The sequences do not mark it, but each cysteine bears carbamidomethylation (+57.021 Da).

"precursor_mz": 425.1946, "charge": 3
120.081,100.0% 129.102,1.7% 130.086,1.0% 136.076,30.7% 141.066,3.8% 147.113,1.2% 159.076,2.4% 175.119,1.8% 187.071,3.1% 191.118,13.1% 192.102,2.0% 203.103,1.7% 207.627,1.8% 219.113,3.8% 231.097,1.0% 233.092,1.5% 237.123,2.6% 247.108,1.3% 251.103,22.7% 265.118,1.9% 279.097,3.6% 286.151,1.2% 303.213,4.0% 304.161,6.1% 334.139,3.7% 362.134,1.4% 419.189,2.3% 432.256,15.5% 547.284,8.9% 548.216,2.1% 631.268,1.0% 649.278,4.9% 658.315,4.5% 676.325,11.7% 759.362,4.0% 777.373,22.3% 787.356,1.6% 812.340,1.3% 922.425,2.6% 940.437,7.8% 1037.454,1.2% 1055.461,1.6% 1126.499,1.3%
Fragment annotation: y1 +K 147.11, y2 +R 303.21, y3 +E 432.26, y4 +D 547.28, y5 +E 676.33, y6 +T 777.37, y7 +Y 940.44, y8 +D 1055.46, y9 +A 1126.50, b2 +FA 219.11, b3 +D 334.14, y1-18 129.10, y1-17 130.09, y3-18^2+ 207.63, y5-18 658.32, y6-18 759.36, y7-18 922.43, y8-18 1037.45, a2 191.12, prec-18^3+ 419.19, int. AD-28 159.08, int. AD 187.07, int. TE-28 203.10, int. TE 231.10, int. YT-28 237.12, int. YT-18 247.11, int. DY-28 251.10, int. YT 265.12, int. DY 279.10, int. ER 286.15, immonium F 120.08, immonium Y 136.08
Rank 1: FADYTEDERK (0.99)
Elemental formula: C55H80N14O21; Monoisotopic mass: 1272.5622 Da; Error: -0.2 ppm; Bond coverage: 9 of 9; Protein: SFRICE_025813 (LOC118264679, A0A2H1W9H6); Protein positions: 88-97; Taxon: Spodoptera frugiperda; Precursor neutral mass: 1272.562 Da

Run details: Species in the dataset: Spodoptera frugiperda and Trichoplusia ni. Sample conditions: strain: Sf21; material: cells; extract: tryptic peptides, high pH reversed-phase prefractionated; method: MaxQuant Andromeda peak list, HCD FTMS. The digesting enzyme was trypsin. Fragment m/z values are singly charged equivalents where a charge could be assigned, and as recorded otherwise.